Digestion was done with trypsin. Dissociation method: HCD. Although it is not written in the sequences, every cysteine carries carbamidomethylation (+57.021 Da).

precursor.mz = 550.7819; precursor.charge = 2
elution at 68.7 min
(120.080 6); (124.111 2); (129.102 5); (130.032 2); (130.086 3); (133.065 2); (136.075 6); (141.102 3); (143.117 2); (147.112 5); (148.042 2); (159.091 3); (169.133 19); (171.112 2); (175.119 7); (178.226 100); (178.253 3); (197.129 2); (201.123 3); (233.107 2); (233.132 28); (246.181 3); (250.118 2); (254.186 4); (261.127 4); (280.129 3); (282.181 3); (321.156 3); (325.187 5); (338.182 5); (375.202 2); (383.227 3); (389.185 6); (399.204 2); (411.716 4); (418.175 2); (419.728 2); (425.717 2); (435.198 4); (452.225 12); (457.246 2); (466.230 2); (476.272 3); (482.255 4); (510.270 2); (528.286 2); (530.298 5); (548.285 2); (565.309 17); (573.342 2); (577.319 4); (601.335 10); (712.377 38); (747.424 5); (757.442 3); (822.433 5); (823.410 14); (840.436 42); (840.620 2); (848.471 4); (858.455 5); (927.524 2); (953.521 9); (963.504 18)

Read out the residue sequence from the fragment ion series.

A neutral mass of 1099.549 Da follows from the precursor at m/z 550.7819 with charge 2+.

y series, read from the C-terminus, beginning at water plus a proton (19.018):
y1 175.119: +156.101 = R
y2 338.182: +163.063 = Y
y3 452.225: +114.043 = N
y4 565.309: +113.084 = L/I
y5 712.377: +147.068 = F
y6 840.436: +128.059 = Q
y7 953.521: +113.085 = L/I
From the end of the y ladder to the whole peptide (MH+): 147.04 = M(+15.99)

b series | from N-terminus | start H+ (1.007):
b2 261.127: +260.120 = a gap that could be L/I + M(+15.99), or P + Y
b3 389.185: +128.058 = Q

Match: M[Oxidation]LQFINYR, calculated mass 1099.548 Da. The steps do not tell L from I, so the letters chosen there are not shown by the ladders.

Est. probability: 99%
Fragment assignments: 175.12 is y1, 338.18 is y2, 452.23 is y3, 565.31 is y4, 712.38 is y5, 840.44 is y6, 953.52 is y7, 261.13 is b2, 389.19 is b3, 321.16 is y2-NH3, 435.20 is y3-NH3, 548.29 is y4-NH3, 823.41 is y6-NH3, 197.13 is b2-CH4SO, 325.19 is b3-CH4SO, 233.13 is a2, 375.20 is FIN internal, 120.08 is Imm-F, 136.08 is Imm-Y
Probable co-eluting peptide: GMVVTFAPTGLTTEVK, charge 3, m/z 550.96; its peaks: 147.11 is y1, 246.18 is y2, 476.27 is y4, 577.32 is y5, 747.42 is y7, 848.47 is y8